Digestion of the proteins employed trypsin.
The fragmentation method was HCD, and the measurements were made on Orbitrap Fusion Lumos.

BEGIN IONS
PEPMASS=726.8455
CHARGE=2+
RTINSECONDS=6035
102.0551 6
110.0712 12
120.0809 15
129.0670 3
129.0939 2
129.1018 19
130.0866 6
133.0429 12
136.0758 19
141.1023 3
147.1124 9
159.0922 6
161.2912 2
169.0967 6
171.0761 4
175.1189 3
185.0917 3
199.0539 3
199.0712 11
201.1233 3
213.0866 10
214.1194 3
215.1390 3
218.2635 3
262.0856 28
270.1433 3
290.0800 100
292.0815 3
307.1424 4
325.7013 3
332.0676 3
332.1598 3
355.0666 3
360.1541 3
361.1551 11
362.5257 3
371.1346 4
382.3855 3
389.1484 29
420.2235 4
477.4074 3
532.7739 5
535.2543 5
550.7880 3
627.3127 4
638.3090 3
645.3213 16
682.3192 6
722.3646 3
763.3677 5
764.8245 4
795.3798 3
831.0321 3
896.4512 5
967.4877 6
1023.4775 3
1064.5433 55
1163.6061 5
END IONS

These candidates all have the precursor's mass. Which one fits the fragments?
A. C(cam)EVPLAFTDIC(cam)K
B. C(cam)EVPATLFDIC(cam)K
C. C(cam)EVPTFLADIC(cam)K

B; C(cam)EVPATLFDIC(cam)K. Per candidate, the matched b and y ions number 10 for A, 12 for B and 10 for C.

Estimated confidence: near certain, 99%
Peak annotations: 147.1124 = y1 | 307.1424 = y2 | 420.2235 = y3 | 535.2543 = y4 | 682.3192 = y5 | 896.4512 = y7 | 967.4877 = y8 | 1064.5433 = y9 | 532.7739 = y9^2 | 1163.6061 = y10 | 290.0800 = b2 | 389.1484 = b3 | 129.1018 = y1-H2O | 130.0866 = y1-NH3 | 638.3090 = y11-NH3^2 | 371.1346 = b3-H2O | 133.0429 = a1 | 262.0856 = a2 | 361.1551 = a3 | 141.1023 = internal PA-CO | 169.0967 = internal PA | 215.1390 = internal TL | 270.1433 = internal PAT | 645.3213 = internal PATLFD | 102.0551 = E immonium | 120.0809 = F immonium